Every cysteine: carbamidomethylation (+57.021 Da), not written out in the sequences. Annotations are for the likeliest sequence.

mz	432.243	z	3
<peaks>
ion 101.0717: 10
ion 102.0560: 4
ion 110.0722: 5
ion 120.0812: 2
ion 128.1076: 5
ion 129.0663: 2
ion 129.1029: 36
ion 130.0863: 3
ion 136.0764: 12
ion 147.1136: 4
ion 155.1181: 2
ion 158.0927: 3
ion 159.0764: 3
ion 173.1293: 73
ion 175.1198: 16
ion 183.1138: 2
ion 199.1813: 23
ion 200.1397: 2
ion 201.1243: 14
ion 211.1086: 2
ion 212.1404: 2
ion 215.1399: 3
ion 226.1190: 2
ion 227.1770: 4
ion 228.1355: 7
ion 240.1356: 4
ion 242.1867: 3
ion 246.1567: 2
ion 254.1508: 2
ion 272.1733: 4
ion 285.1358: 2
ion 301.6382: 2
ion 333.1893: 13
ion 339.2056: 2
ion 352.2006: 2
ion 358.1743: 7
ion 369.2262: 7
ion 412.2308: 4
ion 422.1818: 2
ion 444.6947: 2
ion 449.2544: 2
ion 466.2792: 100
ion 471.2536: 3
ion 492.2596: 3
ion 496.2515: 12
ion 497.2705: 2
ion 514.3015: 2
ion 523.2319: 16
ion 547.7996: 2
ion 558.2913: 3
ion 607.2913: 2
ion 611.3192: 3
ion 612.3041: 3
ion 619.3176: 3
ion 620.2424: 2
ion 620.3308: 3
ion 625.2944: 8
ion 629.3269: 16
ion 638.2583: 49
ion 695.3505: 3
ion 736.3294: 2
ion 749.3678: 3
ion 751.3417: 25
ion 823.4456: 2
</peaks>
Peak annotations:
  466.28 y(4)
  173.13 a(2)
  175.12 y(1)
  201.12 b(2)
  358.17 internal-KND
  369.23 y(3)
  272.17 y(2)
  412.23 y(7) 2+
  242.19 internal-IK
  158.09 y(1)-NH3
  159.08 internal-AS
  695.35 y(6)
  449.25 y(4)-NH3
  823.45 y(7)
  254.15 b(3)-H2O
  352.20 y(3)-NH3
  547.80 y(10) 2+
  183.11 b(2)-H2O
Hits:
#1 TVASIKNDPPPR: near certain, 99%
PTMs: none
Calculated mass: 1293.7041 Da
Share of listed intensity explained: 44%
Bond coverage: 7 of 11
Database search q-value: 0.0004
Order taken from the database: T1-V2, A3-I5, N7-D8
Another precursor seems to contribute: ILDTCSR (2+), giving b(2) 227.18, y(3) 422.18, y(4) 523.23, y(5) 638.26, y(6) 751.34

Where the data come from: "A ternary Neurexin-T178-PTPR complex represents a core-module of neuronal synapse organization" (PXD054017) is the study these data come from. Organisms in this study: Mus musculus and Rattus norvegicus. Enzyme used for proteolysis: trypsin. Fragmentation: HCD.